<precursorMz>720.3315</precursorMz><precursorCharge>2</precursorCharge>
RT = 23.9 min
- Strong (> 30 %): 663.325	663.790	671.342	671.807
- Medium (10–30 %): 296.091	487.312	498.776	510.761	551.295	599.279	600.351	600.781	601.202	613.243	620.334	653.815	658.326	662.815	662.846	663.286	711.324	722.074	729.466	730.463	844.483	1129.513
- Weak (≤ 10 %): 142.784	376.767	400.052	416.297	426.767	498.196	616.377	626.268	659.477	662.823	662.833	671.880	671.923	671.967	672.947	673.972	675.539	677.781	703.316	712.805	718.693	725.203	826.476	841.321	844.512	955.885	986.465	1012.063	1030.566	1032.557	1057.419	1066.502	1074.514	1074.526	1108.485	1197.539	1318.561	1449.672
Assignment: NQS[Phospho]DADLEALRK
ID confidence: high
Alternative assignments: none in contention
Mods: phosphorylation on S3
Formula: C55H95N18O25P
Precursor mass error: +2.2 ppm
Matched intensity: 27%
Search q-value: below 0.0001
Measured neutral mass: 1438.648 Da
Residues the ladder does not order: N1-Q2, D4-A5, E8-A9, L10-K12
Explained peaks: y3 416.297; y5 616.377; y6 729.466; y7 844.483; y9 1030.566; y10 1197.539; y10^2 599.279; y7-18 826.476; b5-98 498.196; parent-98^2 671.342; parent-18^2 711.324

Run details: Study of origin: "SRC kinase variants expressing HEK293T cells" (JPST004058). Source organism: Homo sapiens. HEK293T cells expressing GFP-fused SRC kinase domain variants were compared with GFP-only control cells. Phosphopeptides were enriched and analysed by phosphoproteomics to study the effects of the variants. Sample conditions: strain: HEK293T; material: cell lysate; extract: TiO2 phosphopeptide enrichment. Digest: trypsin.